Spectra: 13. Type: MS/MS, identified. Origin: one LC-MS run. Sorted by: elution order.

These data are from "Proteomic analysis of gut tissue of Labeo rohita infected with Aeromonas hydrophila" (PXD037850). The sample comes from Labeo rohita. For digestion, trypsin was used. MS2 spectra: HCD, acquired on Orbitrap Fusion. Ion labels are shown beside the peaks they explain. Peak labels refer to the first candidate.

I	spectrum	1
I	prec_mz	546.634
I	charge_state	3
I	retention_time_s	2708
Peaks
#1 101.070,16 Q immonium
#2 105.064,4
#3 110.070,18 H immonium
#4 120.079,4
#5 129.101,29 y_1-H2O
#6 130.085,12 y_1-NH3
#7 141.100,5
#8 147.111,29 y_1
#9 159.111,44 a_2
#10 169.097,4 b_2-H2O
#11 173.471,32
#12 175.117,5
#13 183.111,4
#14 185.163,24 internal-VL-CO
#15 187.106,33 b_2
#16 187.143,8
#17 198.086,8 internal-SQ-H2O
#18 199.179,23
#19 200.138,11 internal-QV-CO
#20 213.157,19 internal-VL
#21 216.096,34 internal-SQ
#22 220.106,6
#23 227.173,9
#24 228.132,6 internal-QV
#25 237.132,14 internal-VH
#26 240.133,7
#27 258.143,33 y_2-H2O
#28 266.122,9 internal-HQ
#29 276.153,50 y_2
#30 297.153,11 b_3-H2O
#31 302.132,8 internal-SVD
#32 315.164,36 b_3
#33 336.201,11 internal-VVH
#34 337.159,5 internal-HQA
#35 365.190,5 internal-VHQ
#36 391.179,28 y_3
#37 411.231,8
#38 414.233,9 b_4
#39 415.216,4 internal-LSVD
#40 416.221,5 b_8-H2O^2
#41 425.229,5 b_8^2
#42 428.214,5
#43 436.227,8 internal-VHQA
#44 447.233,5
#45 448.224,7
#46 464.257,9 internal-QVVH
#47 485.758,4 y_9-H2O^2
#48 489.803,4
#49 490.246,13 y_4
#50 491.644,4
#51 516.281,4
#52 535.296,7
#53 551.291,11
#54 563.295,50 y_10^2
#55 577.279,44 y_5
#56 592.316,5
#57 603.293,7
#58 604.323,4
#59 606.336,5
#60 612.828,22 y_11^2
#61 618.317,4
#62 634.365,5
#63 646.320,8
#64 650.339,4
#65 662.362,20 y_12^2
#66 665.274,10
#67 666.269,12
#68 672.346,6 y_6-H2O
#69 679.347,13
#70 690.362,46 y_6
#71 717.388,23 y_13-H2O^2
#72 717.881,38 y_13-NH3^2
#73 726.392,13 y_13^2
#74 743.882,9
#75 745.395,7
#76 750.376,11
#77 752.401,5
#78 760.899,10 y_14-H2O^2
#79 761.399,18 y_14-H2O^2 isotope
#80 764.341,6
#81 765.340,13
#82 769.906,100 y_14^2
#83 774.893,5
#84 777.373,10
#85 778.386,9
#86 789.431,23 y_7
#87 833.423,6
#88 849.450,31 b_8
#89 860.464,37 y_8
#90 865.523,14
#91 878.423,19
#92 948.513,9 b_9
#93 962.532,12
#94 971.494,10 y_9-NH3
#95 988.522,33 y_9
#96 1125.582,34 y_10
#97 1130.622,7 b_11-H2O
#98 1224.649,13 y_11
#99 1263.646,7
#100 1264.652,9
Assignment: VSQVVHQAVLSVDEK (confidence 0.99)
Theoretical neutral mass: 1636.8784 Da
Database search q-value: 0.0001
Protein match: Serpin domain-containing protein (H4Q32_014542, A0ABQ8LPJ8)
Protein's organism: Labeo rohita

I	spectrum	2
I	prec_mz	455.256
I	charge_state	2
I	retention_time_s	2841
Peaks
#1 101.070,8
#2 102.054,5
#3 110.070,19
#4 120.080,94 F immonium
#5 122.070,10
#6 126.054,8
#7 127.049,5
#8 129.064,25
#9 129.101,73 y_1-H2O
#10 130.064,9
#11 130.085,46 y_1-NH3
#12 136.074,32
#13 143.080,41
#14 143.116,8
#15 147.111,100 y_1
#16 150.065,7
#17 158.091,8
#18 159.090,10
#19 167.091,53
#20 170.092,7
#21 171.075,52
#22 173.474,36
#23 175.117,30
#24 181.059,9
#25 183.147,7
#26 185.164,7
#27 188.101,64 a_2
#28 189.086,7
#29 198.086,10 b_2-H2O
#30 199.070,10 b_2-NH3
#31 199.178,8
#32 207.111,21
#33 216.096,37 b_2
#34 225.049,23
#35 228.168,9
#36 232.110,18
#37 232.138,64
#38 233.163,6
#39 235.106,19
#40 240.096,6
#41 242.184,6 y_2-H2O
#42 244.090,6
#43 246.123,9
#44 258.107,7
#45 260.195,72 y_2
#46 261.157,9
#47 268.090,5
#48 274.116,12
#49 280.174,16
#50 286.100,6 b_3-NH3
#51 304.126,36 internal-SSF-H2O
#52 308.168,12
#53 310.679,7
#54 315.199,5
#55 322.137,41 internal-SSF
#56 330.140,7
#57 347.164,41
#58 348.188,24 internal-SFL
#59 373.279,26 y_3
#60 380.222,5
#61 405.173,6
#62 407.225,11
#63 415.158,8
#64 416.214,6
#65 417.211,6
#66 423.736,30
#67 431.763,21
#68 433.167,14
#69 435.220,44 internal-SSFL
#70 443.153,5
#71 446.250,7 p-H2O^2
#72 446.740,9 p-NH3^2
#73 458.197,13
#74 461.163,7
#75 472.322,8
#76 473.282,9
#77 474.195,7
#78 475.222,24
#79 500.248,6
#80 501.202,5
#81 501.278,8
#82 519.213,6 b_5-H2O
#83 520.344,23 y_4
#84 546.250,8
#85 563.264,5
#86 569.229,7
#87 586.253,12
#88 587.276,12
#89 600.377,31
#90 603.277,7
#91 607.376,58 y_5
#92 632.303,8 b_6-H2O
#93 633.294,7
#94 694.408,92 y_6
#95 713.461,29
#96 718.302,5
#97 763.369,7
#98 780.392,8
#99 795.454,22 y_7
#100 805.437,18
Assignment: NTSSFLIK (confidence 0.99)
Theoretical neutral mass: 908.4967 Da
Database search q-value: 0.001

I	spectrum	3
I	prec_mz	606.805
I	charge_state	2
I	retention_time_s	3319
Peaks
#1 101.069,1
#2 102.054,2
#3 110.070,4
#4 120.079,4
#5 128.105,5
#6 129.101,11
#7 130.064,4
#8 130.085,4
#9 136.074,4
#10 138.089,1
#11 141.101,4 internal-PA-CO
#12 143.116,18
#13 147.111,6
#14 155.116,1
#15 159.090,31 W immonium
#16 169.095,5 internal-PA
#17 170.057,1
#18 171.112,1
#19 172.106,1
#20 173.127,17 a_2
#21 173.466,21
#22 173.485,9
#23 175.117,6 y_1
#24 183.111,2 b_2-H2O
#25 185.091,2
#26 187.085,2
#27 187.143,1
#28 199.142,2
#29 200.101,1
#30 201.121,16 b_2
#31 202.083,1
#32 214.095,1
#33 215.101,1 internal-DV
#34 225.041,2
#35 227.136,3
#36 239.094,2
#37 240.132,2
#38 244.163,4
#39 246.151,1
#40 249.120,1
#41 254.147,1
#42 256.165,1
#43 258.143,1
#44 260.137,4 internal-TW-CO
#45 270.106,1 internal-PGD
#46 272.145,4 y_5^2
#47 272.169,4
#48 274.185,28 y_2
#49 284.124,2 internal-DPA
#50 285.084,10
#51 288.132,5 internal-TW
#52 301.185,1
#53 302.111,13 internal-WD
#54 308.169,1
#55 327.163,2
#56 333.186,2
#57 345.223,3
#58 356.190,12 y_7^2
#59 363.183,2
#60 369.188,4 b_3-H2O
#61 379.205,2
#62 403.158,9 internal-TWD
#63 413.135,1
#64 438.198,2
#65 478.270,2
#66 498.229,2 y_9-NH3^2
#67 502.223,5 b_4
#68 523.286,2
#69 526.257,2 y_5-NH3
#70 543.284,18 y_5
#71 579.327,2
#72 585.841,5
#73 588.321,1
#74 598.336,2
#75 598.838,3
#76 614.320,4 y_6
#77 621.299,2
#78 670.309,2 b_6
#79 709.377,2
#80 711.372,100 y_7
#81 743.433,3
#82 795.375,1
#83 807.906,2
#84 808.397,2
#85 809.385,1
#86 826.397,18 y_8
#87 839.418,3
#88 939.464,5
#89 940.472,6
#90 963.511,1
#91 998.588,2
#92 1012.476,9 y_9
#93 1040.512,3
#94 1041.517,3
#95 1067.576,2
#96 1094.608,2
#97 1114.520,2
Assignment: VTWDPAPGDVR (confidence 0.99)
Theoretical neutral mass: 1211.5935 Da
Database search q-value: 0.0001

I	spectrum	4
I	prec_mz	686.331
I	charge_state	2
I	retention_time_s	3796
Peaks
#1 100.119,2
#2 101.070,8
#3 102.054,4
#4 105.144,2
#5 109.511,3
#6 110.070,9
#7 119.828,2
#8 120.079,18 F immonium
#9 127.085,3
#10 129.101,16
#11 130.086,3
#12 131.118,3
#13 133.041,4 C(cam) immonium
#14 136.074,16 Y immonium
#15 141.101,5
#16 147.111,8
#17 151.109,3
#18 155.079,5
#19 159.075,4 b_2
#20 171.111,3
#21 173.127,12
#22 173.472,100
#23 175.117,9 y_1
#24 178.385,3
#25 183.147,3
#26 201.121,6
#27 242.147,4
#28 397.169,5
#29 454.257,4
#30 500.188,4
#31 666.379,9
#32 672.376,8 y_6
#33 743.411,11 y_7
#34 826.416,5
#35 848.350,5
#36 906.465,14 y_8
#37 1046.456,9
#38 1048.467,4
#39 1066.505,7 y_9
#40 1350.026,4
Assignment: TGFC(+57.02)YANIVNGR (confidence 0.99)
Theoretical neutral mass: 1370.6401 Da
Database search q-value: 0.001
Protein match: Fibrillin-1 (ROHU_027527, A0A498M6Z5)
Protein's organism: Labeo rohita

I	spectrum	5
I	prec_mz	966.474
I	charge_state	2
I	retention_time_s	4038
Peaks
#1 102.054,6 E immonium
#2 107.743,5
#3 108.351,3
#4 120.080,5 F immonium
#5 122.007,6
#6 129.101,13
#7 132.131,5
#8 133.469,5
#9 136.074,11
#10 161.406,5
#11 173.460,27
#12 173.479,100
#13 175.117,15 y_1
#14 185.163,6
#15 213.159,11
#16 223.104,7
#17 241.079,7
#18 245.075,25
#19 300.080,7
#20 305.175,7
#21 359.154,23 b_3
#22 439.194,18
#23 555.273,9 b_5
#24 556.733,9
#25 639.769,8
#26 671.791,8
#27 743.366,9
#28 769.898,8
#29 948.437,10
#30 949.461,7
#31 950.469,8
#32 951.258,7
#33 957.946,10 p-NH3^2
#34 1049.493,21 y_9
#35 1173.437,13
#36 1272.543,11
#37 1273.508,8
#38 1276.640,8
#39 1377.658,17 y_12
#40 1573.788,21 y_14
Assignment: KDDPVTNLNNAFEVAER (confidence 0.90)
Theoretical neutral mass: 1930.9385 Da
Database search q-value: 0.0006

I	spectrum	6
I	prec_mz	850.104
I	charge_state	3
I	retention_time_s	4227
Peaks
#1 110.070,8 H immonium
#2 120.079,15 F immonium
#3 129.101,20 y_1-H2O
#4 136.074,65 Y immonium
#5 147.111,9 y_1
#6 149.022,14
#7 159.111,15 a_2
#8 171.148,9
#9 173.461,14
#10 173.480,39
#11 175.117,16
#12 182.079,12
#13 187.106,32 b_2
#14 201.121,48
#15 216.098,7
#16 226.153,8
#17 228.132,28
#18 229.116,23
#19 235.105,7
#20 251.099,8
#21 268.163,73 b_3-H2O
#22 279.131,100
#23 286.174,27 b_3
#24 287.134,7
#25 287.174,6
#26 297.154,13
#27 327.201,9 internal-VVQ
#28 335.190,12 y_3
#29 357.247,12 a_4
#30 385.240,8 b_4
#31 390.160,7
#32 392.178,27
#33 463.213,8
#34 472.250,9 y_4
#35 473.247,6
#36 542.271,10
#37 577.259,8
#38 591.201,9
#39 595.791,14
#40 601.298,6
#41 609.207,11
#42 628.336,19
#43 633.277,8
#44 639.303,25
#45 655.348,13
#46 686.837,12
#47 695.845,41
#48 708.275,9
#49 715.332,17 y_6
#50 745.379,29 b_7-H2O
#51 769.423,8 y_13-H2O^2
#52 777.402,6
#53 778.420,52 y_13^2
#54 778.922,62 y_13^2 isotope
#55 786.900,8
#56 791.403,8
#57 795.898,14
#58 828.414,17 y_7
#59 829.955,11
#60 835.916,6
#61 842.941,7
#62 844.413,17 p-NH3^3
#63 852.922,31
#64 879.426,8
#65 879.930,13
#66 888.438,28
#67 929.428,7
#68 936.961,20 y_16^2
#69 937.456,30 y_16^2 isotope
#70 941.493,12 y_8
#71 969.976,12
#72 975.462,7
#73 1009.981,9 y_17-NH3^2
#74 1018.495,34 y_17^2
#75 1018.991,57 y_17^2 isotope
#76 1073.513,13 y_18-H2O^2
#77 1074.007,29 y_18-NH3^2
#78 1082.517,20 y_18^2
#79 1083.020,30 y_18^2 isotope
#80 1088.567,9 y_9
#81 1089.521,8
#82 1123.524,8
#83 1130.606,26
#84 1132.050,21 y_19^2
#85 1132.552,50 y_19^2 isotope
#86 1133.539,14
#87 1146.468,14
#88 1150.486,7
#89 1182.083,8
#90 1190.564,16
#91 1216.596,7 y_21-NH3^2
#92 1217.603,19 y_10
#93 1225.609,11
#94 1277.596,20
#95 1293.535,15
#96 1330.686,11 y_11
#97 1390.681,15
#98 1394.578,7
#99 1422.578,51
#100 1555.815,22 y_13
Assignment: VSVVQYSDDPKLEFLLNEHSTK (confidence 0.99)
Theoretical neutral mass: 2547.2857 Da
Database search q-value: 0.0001

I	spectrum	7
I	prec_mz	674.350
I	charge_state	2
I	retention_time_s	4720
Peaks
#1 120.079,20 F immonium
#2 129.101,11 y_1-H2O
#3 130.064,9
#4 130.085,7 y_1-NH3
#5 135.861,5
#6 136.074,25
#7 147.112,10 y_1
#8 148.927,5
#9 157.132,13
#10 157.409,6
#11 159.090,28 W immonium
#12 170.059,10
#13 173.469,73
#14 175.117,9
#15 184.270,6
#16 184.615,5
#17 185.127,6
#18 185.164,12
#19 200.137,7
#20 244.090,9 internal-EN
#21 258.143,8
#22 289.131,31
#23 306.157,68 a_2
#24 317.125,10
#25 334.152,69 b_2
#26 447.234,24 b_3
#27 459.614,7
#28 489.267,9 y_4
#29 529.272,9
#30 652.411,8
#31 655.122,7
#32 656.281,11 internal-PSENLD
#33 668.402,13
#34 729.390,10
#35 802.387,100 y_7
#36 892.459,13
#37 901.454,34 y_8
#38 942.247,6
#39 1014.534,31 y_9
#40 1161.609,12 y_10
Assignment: WFIVPSENLDK (confidence 0.99)
Theoretical neutral mass: 1346.6871 Da
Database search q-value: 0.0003

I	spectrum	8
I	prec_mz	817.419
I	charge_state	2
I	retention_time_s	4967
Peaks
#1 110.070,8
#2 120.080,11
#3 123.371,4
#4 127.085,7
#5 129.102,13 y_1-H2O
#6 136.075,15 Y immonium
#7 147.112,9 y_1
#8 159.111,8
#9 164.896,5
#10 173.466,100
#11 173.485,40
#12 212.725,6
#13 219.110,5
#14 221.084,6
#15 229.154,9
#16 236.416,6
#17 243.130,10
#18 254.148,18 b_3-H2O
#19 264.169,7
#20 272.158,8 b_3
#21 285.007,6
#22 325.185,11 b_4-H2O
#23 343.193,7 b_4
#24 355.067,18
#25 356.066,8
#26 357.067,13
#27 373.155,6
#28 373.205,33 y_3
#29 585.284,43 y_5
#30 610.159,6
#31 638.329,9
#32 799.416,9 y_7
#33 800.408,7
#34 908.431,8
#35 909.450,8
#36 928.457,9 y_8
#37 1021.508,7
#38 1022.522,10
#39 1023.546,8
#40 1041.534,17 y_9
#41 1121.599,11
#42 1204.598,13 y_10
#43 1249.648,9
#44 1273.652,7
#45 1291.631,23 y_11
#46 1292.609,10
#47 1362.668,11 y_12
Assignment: ASIASYLETIPDPEK (confidence 0.99)
Theoretical neutral mass: 1632.8247 Da
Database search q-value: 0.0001

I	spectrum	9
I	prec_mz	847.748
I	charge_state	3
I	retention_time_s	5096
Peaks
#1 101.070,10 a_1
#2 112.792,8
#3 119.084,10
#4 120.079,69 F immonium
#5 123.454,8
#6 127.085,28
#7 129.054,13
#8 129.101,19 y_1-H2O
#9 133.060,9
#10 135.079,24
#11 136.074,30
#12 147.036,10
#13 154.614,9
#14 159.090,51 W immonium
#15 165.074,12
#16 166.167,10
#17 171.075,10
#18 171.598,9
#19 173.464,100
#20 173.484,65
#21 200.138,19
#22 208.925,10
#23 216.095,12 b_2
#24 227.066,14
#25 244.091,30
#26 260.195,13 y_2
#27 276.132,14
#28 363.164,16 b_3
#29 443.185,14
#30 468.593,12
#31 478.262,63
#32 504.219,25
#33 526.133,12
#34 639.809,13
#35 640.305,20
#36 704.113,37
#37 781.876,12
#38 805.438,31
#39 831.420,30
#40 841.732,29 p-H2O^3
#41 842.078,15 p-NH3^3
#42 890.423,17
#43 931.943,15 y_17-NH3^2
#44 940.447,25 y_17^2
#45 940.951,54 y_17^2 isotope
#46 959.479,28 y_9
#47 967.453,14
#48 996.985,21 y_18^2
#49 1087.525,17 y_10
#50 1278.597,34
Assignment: QSFWLTSIDQTFQSSHSAETLK (confidence 0.90)
Theoretical neutral mass: 2540.2183 Da
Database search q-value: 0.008
Protein match: Collagen alpha-2(IV) chain-like protein (ROHU_029126, A0A498LX83)
Protein's organism: Labeo rohita

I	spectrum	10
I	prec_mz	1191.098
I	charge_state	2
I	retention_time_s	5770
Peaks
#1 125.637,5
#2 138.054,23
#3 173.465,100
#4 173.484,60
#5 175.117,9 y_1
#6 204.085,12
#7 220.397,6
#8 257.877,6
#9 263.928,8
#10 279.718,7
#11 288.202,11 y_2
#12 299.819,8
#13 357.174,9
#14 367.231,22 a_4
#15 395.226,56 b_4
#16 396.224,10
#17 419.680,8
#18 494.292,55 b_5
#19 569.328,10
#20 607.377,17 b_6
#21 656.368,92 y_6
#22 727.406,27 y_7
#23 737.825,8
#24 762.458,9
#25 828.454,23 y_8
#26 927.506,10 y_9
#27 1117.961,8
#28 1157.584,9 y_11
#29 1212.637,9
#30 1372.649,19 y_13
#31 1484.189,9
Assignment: (-17.03)-QIAVVITDGESQDDVTAPAAELR (confidence 0.90)
Theoretical neutral mass: 2380.1758 Da
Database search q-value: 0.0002
Protein match: Collagen alpha-6(VI) chain (H4Q32_017381, A0ABQ8LZM1)
Protein's organism: Labeo rohita

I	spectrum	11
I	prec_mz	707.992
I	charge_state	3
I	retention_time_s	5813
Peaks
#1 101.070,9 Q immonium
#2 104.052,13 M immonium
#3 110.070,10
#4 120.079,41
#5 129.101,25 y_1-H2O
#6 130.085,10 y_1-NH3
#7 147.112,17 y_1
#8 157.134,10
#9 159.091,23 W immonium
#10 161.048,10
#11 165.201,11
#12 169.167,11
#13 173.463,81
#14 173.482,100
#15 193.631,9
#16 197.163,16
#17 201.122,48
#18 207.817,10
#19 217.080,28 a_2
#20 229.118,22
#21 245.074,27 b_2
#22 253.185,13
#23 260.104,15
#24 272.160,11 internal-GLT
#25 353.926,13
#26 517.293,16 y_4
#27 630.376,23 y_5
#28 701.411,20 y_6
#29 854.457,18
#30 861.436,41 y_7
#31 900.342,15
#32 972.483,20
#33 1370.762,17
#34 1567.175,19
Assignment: DEWDNGLTAMQC(+57.02)ALQLEK (confidence 0.90)
Theoretical neutral mass: 2120.9507 Da
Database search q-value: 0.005

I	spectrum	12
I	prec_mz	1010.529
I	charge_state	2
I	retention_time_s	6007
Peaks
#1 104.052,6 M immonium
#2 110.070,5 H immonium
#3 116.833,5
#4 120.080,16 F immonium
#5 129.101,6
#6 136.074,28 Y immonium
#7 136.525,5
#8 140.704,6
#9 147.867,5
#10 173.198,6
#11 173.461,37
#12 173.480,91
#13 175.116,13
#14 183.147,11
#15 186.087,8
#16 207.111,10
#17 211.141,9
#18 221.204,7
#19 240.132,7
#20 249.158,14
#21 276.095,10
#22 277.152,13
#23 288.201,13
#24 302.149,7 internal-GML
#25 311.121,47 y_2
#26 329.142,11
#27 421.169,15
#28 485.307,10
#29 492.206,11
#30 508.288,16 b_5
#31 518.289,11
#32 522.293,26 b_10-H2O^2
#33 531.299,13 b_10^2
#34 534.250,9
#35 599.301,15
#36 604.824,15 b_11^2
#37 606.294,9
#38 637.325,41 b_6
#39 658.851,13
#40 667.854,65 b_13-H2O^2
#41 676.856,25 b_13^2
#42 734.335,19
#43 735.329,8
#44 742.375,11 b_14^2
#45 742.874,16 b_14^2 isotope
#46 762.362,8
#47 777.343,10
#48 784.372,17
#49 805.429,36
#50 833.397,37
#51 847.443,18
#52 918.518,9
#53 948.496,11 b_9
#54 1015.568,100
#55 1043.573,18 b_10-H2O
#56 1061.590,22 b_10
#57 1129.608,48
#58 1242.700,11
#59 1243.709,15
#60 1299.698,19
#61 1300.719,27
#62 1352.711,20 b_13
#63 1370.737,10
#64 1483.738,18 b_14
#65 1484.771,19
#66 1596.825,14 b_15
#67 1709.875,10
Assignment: LAHSVEPLTIFSGMLLYE (confidence 0.90)
Theoretical neutral mass: 2019.0387 Da
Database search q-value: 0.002

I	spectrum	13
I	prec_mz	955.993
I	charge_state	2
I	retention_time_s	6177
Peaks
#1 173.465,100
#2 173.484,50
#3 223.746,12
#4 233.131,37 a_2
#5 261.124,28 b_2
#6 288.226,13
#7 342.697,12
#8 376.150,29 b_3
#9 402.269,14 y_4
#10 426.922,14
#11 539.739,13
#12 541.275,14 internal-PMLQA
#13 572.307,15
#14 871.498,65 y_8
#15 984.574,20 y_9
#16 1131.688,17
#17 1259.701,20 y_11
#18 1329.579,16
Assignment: M(+15.99)LDFEQFLPMLQAIAK (confidence 0.90)
Theoretical neutral mass: 1909.9682 Da
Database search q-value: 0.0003
Protein match: Myosin light polypeptide 6-like isoform X2 (ROHU_011726, A0A498LIL1)
Protein's organism: Labeo rohita